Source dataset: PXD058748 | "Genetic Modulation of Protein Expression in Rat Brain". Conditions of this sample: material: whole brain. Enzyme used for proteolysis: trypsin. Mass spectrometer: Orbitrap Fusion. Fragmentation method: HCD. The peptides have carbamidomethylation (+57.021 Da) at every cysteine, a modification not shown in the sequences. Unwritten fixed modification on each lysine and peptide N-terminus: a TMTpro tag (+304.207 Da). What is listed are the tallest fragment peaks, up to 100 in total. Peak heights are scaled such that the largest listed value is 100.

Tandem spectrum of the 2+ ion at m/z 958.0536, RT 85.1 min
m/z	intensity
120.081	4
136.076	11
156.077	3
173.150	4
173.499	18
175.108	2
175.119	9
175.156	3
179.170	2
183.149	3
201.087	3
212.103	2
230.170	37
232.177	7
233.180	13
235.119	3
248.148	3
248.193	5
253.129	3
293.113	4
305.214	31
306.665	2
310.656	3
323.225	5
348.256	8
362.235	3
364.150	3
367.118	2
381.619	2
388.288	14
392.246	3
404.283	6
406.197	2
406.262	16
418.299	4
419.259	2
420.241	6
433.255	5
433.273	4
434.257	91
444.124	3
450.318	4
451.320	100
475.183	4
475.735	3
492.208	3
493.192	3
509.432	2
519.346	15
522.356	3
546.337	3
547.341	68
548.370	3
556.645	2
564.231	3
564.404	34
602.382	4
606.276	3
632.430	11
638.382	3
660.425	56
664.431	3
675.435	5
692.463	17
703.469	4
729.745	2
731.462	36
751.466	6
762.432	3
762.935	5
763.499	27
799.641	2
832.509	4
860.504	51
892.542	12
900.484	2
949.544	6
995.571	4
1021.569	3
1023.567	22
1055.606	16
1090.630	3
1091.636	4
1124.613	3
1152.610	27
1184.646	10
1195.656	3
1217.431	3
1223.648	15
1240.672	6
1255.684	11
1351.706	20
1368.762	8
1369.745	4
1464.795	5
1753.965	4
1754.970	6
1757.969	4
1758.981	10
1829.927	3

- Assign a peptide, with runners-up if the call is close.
  1. EIIAEYEAQIK: 99%

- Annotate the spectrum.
    136.076 imm Y
  201.087 internal AE
  293.113 internal EY
  305.214 whole tag
  364.150 internal AEY
  406.262 a1
  434.257 b1
  451.320 y1
  492.208 internal YEAQ
  493.192 internal AEYE
  519.346 a2
  547.341 b2
  564.404 y2
  632.430 a3
  660.425 b3
  675.435 y3-NH3
  692.463 y3
  703.469 a4
  731.462 b4
  763.499 y4
  832.509 a5
  860.504 b5
  892.542 y5
  949.544 precursor-NH3++
  995.571 a6
  1023.567 b6
  1055.606 y6
  1124.613 a7
  1152.610 b7
  1184.646 y7
  1195.656 a8
  1223.648 b8
  1255.684 y8
  1351.706 b9
  1368.762 y9
  1464.795 b10

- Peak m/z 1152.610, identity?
  The peak at m/z 1152.610 is b7: the first 7 residues (EIIAEYE), charge 1+.

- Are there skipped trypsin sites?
  Missed cleavages: none.

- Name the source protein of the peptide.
  SLIT-ROBO Rho GTPase activating protein 3 (Srgap3, A0A8I6GHT9), residues 12 to 22.